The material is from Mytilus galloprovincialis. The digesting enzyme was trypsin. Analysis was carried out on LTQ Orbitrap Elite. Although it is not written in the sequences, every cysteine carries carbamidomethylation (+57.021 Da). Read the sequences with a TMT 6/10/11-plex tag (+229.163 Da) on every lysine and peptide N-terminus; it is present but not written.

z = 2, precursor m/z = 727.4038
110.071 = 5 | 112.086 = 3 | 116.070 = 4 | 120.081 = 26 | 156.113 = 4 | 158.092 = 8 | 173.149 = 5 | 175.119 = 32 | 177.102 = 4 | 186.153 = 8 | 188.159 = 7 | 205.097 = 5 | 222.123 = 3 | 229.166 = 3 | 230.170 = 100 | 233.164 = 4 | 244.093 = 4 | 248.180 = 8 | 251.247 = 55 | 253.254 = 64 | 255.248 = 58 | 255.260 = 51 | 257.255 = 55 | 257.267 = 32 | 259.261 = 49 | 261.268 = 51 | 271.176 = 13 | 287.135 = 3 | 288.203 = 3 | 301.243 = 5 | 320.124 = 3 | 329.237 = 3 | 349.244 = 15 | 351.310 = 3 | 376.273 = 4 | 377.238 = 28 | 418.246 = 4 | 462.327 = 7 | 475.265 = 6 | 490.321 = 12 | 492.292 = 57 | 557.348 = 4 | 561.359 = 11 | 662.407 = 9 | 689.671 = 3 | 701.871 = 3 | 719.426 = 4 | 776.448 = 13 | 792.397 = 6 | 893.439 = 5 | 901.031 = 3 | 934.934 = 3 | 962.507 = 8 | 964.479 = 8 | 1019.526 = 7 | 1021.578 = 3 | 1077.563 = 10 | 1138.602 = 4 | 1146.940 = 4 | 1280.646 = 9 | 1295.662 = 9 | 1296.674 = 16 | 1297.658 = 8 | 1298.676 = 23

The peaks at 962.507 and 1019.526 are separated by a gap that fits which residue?
The distance between the peaks is 57.019, which fits the residue mass of glycine (G), 57.021.

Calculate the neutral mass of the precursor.
That works out to 1452.793 Da: (m/z − 1.00728) × 2.

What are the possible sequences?
FLATGGADGFLR [secure]

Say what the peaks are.
imm. R-NH3 (112.09) | imm. F (120.08) | y1-NH3 (158.09) | y1 (175.12) | intact tag (230.17) | internal GAD (244.09) | y2-NH3 (271.18) | internal ATGG (287.14) | y2 (288.20) | internal DGF (320.12) | a1 (349.24) | b1 (377.24) | y3-NH3 (418.25) | a2 (462.33) | y4-NH3 (475.27) | b2 (490.32) | y4 (492.29) | b3 (561.36) | b4 (662.41) | b5 (719.43) | b6 (776.45) | y8 (792.40) | y9 (893.44) | b8 (962.51) | y10 (964.48) | b9 (1019.53) | y11 (1077.56)

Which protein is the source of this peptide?
Prolactin regulatory element-binding protein (MGAL_10B048818, A0A8B6C154), residues 166 to 177.

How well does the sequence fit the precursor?
The computed m/z is 727.4037; the error is therefore +0.2 ppm.

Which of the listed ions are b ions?
b1, b2, b3, b4, b5, b6, b8 and b9.

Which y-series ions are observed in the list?
y1, y2, y4, y8, y9, y10 and y11.